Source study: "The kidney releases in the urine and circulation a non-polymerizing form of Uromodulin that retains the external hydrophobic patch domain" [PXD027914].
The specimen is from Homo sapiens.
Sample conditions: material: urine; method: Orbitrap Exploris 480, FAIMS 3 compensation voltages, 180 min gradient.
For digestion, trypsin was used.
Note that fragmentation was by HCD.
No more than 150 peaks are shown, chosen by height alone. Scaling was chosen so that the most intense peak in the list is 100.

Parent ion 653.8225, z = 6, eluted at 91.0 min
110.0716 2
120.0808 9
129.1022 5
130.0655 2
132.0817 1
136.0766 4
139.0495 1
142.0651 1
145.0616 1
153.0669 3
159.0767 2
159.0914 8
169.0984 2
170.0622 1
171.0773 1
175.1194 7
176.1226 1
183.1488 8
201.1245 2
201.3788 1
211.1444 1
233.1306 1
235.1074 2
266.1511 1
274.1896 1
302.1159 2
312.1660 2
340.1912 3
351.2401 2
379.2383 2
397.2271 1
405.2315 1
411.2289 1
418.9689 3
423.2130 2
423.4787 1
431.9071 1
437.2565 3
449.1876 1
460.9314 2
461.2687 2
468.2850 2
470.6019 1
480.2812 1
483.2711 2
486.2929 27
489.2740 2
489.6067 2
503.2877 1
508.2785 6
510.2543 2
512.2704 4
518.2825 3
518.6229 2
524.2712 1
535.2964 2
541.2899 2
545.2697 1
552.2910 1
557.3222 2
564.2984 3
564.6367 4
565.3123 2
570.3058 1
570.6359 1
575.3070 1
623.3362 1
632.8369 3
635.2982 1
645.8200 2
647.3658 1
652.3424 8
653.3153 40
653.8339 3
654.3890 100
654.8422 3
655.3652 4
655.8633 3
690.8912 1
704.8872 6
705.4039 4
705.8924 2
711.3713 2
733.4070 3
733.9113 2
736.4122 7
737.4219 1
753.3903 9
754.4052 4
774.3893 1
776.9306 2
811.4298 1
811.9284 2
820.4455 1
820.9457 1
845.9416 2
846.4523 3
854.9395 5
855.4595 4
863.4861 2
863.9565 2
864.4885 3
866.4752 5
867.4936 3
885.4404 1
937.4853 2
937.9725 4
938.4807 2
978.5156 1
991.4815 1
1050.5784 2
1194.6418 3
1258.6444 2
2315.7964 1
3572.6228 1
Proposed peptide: REHSLIKPYQGVGSSSM[+15.9949]PLWDFQGSTM[+15.9949]LTSQYVR (prob. 0.90)
Theoretical neutral mass: 3916.8876 Da
Precursor mass error: +0.9 ppm
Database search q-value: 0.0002
Protein's organism: Homo sapiens
Peak annotations: y1 175.1194; y2 274.1896; y3 437.2565; y4 565.3123; y6 753.3903; y7 866.4752; b3 423.2130; b4 510.2543; b5 623.3362; b5++ 312.1660; b6 736.4122; b7 864.4885; b12++ 704.8872; b13++ 733.4070; b13+++ 489.2740; b14++ 776.9306; b14+++ 518.2825; b15++ 820.4455; b16++ 863.9565; b17++ 937.4853; b15-H2O++ 811.4298; b15-NH3++ 811.9284; b16-H2O++ 854.9395; PLW internal 397.2271; WDF internal 449.1876; immonium H 110.0716; immonium F 120.0808; immonium Y 136.0766; immonium W 159.0914; y1 isotope 176.1226; b13+++ isotope 489.6067; b13++ isotope 733.9113; b6 isotope 737.4219; b15++ isotope 820.9457